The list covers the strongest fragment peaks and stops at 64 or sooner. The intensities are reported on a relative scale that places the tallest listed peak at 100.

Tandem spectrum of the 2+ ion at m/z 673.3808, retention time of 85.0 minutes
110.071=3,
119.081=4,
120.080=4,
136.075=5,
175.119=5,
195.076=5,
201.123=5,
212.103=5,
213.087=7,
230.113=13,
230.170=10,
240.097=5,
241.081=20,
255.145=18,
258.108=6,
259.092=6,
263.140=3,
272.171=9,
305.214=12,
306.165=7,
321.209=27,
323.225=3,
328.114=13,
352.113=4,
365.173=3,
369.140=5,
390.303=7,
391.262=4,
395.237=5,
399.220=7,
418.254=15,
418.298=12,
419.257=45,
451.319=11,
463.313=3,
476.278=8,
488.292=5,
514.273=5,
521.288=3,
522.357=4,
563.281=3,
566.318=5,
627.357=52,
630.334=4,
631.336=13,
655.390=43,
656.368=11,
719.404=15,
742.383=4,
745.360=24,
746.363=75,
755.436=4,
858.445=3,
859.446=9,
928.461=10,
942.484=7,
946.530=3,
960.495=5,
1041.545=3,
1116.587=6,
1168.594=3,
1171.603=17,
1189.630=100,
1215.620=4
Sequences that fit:
  [+304.2071]-LWDIGGQPR [60%]
  [+304.2071]-IWDIGGQPR [40%]
I/L variants: identical fragment masses.
Observed mass: 1344.747 Da
Labelled peaks, assuming the first: 627.36 -> y6; 255.15 -> y2-NH3; 719.40 -> b3; 305.21 -> tag ion; 418.30 -> b1; 928.46 -> y8; 272.17 -> y2; 390.30 -> a1; 514.27 -> y5; 175.12 -> y1; 742.38 -> y7; 946.53 -> b6

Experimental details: This one is from Mus musculus. The sample: material: chondrocytes; extract: total protein (unenriched); fraction: 01. The peptides result from digestion with trypsin. For these measurements the instrument was Orbitrap Fusion Lumos.